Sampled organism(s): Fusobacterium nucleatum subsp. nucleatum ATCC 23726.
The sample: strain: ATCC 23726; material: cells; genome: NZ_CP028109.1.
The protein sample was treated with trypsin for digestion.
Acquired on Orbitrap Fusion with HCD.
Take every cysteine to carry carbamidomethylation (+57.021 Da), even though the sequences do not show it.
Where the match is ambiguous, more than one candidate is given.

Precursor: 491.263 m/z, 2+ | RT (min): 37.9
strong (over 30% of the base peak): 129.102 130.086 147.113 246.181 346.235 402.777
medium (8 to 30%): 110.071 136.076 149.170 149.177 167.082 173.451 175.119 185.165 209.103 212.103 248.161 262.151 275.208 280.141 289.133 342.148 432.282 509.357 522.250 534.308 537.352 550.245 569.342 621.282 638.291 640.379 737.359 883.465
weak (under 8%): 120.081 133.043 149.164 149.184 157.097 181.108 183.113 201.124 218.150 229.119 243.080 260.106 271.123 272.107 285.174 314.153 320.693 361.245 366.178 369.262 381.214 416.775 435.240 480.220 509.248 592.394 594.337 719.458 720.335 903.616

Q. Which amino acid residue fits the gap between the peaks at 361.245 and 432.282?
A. Subtraction gives 71.037, which matches the residue mass of alanine (A) (71.037).

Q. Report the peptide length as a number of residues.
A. 9 amino acid residues.

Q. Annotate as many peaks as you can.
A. 147.11 y1, 248.16 y2, 361.25 y3, 432.28 y4, 569.34 y5, 285.17 y5++, 640.38 y6, 320.69 y6++, 243.08 b2, 342.15 b3, 550.25 b5, 621.28 b6, 129.10 y1-H2O, 130.09 y1-NH3, 314.15 a3, 522.25 a5, 280.14 int(AHA), 110.07 Imm-H

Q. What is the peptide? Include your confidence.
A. {"[Gln->pyro-Glu]-QMVAHALTK": "99%"}
Likely interfering peptide: VEHNSGIVK, charge 2, m/z 491.77; its peaks: 229.12 b2, 246.18 y2, 366.18 b3, 480.22 b4, 737.36 b7, 883.47 y8